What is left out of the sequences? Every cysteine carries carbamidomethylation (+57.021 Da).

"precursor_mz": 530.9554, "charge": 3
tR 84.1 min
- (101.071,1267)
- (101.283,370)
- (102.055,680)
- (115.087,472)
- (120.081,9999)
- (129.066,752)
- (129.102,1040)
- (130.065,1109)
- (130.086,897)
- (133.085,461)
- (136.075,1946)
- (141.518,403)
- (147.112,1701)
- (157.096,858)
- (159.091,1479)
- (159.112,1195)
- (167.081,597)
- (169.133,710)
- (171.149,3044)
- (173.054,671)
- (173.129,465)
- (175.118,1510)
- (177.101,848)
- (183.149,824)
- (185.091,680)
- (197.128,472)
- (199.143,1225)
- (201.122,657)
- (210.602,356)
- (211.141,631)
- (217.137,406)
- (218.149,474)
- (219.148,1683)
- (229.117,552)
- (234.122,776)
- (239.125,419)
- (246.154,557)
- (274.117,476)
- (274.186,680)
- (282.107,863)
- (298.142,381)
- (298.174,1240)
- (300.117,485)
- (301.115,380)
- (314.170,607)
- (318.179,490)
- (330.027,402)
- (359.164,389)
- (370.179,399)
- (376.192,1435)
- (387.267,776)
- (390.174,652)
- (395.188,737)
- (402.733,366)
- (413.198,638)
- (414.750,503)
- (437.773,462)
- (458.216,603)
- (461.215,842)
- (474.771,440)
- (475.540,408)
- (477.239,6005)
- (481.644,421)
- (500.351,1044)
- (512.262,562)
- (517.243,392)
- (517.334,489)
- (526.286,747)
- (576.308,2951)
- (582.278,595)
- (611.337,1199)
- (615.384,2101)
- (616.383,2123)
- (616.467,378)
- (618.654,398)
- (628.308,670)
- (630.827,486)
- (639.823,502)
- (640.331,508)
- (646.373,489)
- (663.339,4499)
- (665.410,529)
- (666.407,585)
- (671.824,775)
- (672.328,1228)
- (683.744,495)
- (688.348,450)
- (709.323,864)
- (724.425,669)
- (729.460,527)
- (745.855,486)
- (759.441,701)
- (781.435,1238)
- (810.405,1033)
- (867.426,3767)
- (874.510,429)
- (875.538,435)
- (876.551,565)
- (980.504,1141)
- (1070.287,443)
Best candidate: VVDPSLLGFSVTSNR (0.99)
PTMs: none
Molecular formula: C70H115N19O23
Cleavages seen: 10 of 14
Species: Marchantia polymorpha
Measured neutral mass: 1589.844 Da
Order not shown by the fragments: P4-L6, S13-N14
Matched peaks: 120.081: immonium F, 477.239: y4, 663.339: y6, 867.426: y8, 171.149: a2, 576.308: y5, 175.118: y1, 376.192: y3, 298.174: PSL internal, 781.435: b8, 199.143: b2, 611.337: b6, 980.504: y9, 810.405: y7, 282.107: DPS-H2O internal, 157.096: PS-CO internal, 185.091: PS internal, 724.425: b7, 201.122: SL internal, 314.170: b3, 167.081: PS-H2O internal, 318.179: LGF internal, 630.827: y12-NH3 2+, 300.117: DPS internal, 173.129: SL-CO internal, 688.348: y13-NH3 2+, 239.125: y4 2+, 359.164: y3-NH3

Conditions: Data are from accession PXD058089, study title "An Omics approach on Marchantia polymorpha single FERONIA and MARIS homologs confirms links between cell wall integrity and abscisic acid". The sample under study is from Marchantia polymorpha. Experimental condition: run type: fraction series; material: thallus with rhizoids; pooled conditions: Tak-1, Tak-2, Mpfer-1, Mpmri-1; extract: strong cation exchange fractionation; fraction: SCX fraction 6. For digestion, trypsin was used. Data were collected with HCD fragmentation on Q Exactive Plus.